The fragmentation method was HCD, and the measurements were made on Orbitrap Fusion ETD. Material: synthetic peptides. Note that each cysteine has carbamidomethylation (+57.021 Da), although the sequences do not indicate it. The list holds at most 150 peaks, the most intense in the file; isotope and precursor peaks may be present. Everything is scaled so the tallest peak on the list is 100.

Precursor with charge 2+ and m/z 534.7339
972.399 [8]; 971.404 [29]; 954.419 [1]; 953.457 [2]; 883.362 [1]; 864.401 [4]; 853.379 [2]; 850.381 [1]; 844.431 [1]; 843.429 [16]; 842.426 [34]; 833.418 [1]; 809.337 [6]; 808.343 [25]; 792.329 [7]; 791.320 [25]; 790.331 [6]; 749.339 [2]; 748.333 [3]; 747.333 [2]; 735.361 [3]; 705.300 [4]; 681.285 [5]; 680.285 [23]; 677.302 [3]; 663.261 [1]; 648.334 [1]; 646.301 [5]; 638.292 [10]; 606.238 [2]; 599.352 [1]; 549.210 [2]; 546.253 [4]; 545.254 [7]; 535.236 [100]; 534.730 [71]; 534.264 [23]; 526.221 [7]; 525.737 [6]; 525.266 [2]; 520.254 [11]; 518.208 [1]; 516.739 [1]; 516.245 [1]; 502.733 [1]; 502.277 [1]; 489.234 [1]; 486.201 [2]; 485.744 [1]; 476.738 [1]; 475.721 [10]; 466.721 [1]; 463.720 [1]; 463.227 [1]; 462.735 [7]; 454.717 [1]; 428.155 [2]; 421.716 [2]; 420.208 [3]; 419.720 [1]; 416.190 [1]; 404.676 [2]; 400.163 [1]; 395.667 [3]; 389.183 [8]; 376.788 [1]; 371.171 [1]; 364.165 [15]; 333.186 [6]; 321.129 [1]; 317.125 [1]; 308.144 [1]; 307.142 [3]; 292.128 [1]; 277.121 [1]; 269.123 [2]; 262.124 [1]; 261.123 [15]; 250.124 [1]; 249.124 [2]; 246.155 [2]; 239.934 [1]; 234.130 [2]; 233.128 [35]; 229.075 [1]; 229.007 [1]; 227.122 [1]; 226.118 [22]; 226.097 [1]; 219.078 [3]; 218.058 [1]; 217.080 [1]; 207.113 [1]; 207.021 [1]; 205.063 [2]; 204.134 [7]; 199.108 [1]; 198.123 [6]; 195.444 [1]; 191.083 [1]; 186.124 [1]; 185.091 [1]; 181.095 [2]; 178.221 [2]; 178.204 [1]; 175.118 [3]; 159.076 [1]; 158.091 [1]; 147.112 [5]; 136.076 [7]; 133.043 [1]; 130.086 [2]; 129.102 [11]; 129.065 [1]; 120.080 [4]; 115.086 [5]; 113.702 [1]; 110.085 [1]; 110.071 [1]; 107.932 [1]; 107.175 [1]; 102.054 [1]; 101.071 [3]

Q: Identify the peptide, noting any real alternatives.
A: {"PYQCGVCGK": "almost certain"}

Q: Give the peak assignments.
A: 147.11 y1, 204.13 y2, 364.17 y3, 463.23 y4, 520.25 y5, 680.29 y6, 808.34 y7, 404.68 y7++, 971.40 y8, 486.20 y8++, 261.12 b2, 389.18 b3, 549.21 b4, 606.24 b5, 705.30 b6, 129.10 y1-H2O, 130.09 y1-NH3, 186.12 y2-H2O, 663.26 y6-NH3, 791.32 y7-NH3, 371.17 b3-H2O, 233.13 a2, 677.30 a6, 526.22 precursor-NH3++, 534.73 precursor++, 218.06 int. CG, 292.13 int. YQ, 317.13 int. CGV, 101.07 immonium Q, 133.04 immonium C(cam), 136.08 immonium Y, 234.13 a2 M+1, 262.12 b2 M+1, 681.29 y6 M+1, 792.33 y7-NH3 M+1, 809.34 y7 M+1, 972.40 y8 M+1

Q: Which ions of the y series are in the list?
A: y1, y2, y3, y4, y5, y6, y7 and y8.

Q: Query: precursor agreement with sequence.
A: Taking 534.7337 as the calculated m/z, the error equals +0.4 ppm.

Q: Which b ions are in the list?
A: b2, b3, b4, b5 and b6.

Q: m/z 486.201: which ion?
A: For m/z 486.201, the assignment is y8++: the last 8 residues (YQCGVCGK), charge 2+.